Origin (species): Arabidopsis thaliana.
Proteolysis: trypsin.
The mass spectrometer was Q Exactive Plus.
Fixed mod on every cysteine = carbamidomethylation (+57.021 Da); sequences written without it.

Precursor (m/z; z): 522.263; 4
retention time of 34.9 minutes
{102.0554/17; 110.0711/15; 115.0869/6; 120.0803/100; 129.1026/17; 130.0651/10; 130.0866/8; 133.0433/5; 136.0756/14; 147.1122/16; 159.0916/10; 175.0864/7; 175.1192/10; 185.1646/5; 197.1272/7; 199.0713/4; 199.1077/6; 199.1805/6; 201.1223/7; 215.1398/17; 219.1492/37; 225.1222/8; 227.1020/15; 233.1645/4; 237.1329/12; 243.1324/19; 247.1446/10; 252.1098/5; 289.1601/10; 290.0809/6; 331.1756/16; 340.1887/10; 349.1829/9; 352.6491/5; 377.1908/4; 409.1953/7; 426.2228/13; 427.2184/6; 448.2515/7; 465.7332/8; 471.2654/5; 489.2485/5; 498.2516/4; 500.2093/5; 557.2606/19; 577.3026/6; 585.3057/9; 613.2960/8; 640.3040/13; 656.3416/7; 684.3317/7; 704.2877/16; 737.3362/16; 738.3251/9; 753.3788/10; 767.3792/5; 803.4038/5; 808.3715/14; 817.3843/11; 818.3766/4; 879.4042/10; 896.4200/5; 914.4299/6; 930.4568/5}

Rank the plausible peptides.
- FVVHNTSELELLM(+15.99)MHNR	good

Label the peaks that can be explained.
102.0554 → imm(E)
110.0711 → imm(H)
120.0803 → imm(F)
175.1192 → y1
215.1398 → internal EL-CO
219.1492 → a2
225.1222 → internal EL-H2O
237.1329 → internal VH
243.1324 → internal EL
247.1446 → b2
252.1098 → internal HN
289.1601 → y2
352.6491 → y5++
377.1908 → y6-CH4SO++
409.1953 → y6++
426.2228 → y3
465.7332 → y7++
557.2606 → y4
704.2877 → y5
753.3788 → y6-CH4SO
767.3792 → b7-H2O
817.3843 → y6
896.4200 → b8-H2O
914.4299 → b8
930.4568 → y7

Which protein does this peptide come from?
Large ribosomal subunit protein eL32z (RPL32A, P49211), residues 75 to 91.

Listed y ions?
y1, y2, y3, y4, y5, y6 and y7.